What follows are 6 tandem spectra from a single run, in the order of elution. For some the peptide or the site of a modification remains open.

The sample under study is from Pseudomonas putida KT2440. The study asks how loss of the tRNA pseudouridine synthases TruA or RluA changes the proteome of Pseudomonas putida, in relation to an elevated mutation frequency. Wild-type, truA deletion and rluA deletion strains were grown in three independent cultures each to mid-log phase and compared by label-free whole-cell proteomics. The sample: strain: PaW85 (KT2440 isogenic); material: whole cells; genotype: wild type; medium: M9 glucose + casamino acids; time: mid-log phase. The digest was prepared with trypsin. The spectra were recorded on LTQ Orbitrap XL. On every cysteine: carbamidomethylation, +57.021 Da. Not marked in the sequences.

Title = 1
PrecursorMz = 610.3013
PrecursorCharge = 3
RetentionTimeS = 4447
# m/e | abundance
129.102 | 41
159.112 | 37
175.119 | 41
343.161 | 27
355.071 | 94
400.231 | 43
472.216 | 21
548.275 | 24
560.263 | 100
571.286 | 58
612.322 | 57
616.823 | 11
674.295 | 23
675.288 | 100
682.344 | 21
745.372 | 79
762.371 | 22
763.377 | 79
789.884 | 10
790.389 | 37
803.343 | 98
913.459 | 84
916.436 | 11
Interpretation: SVEKSDVPALQN[+0.9840]CPQR [85%]
Matched peaks: {"159.112": "a2+", "175.119": "y1+", "400.231": "y3+", "560.263": "y4+", "675.288": "y5+", "745.372": "b7+", "803.343": "y6+", "913.459": "b9+", "916.436": "y7+"}

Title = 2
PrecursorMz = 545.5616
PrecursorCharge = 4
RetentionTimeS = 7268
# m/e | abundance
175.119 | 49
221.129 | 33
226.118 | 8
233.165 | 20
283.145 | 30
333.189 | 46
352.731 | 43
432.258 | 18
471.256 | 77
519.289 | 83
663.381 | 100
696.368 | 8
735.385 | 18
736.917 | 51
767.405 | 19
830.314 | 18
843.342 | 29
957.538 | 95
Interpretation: KAEAAPQAVNLKPIEVSVASR picked at isotope +1 [90%]
Matched peaks: {"175.119": "y1+", "226.118": "internal-PQ", "333.189": "y3+", "432.258": "y4+", "471.256": "b5+", "519.289": "y5+", "696.368": "b7+", "767.405": "b8+", "957.538": "y9+"}

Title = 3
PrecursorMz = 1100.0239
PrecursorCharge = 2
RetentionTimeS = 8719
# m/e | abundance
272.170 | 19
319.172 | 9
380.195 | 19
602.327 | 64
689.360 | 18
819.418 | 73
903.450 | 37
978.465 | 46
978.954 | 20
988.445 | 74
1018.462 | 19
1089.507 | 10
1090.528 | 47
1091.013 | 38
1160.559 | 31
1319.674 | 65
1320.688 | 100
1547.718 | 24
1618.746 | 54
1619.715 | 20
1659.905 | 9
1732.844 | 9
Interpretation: IEHSLANCLAADGIEGEVSGR picked at isotope +1 [80%]
Matched peaks: {"319.172": "y3+", "380.195": "b3+", "903.450": "y9+", "978.465": "y19++", "1018.462": "y10+", "1089.507": "y11+", "1090.528": "precursor-H2O++", "1091.013": "precursor-NH3++", "1160.559": "y12+", "1547.718": "y15+", "1618.746": "y16+"}

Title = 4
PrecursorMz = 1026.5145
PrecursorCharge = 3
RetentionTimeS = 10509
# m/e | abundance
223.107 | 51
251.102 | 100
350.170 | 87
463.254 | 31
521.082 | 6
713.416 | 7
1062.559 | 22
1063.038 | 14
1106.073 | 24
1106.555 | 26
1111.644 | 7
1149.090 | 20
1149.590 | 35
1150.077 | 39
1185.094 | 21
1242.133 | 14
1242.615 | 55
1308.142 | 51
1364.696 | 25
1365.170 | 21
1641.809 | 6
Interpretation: SYVLMDASSGNVLVENN[+0.9840]GDERLPPASLTK [70%] or SYVLMDASSGNVLVEN[+0.9840]NGDERLPPASLTK [15%]
Matched peaks for the leading candidate: {"223.107": "a2+", "251.102": "b2+", "350.170": "b3+", "463.254": "b4+", "713.416": "y7+", "1062.559": "y20++", "1106.073": "y21++", "1111.644": "y10+", "1149.590": "y22++", "1185.094": "y23++", "1242.615": "y24++", "1308.142": "y25++", "1364.696": "y26++", "1641.809": "y15+"}

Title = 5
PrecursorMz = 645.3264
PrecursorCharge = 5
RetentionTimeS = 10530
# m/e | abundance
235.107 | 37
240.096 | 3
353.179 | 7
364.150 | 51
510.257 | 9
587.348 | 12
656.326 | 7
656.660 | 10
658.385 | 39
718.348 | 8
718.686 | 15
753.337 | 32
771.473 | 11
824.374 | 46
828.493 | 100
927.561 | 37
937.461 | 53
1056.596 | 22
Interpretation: QQIITADHDQHKEQIAQWLLANETFDK picked at isotope +2 [55%]
Matched peaks: {"240.096": "b2-NH3+", "353.179": "b3-NH3+", "364.150": "internal-TFD", "510.257": "y4+", "753.337": "y6+", "824.374": "y7+", "937.461": "y8+"}

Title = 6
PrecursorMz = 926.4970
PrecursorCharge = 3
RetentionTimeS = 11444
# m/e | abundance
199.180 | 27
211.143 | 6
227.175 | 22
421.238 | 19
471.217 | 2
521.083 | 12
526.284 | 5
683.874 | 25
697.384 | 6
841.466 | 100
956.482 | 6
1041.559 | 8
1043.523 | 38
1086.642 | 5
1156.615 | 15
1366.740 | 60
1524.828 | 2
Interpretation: LLAGENVALVSDAGTPLISDPGYHLVR [55%] or LLAGDNVALISDAGTPLISDPGYHLVR [35%]
Matched peaks for the leading candidate: {"199.180": "a2+", "211.143": "internal-PL", "227.175": "b2+", "421.238": "y7++", "526.284": "internal-PLISD", "683.874": "y12++", "697.384": "b7+", "841.466": "y7+", "956.482": "y8+", "1043.523": "y9+", "1156.615": "y10+", "1366.740": "y12+", "1524.828": "y14+"}